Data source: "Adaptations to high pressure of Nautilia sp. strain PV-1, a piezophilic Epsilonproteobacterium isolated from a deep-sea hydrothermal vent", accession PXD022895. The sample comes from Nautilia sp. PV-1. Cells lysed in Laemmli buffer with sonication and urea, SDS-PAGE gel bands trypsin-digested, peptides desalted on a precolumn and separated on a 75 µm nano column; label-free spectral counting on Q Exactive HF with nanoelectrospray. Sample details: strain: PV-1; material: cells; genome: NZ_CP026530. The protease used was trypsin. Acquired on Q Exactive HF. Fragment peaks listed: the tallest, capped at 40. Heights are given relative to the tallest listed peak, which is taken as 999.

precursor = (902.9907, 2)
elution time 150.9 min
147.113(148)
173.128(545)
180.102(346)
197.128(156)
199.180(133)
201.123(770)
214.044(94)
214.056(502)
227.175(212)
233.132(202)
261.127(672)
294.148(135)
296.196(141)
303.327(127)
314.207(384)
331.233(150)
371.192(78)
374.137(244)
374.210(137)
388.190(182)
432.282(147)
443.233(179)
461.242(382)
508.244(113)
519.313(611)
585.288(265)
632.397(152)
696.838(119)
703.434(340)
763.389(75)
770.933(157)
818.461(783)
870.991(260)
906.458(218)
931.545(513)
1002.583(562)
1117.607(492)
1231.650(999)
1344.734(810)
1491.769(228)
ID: TVIM[+15.9949]LNDAIDAISTALK (confidence 0.99)
Error: +0.9 ppm; Explained intensity: 76%; Backbone bonds with an ion: 14 of 16; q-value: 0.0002; Measured neutral mass: 1803.967 Da; Residues the ladder does not order: T1-V2, A15-L16
Fragment matches: y1 147.113, a2 173.128, b2 201.123, int(IM[+15.9949]-CO) 233.132, int(IM[+15.9949]) 261.127, b3-H2O 296.196, b3 314.207, y3 331.233, int(AIDA) 371.192, int(IM[+15.9949]L) 374.210, y4 432.282, b4-H2O 443.233, b4 461.242, y5 519.313, y6 632.397, y7 703.434, y8 818.461, p-CH4SO++ 870.991, y9 931.545, y10 1002.583, y11 1117.607, y12 1231.650, y13 1344.734, y14 1491.769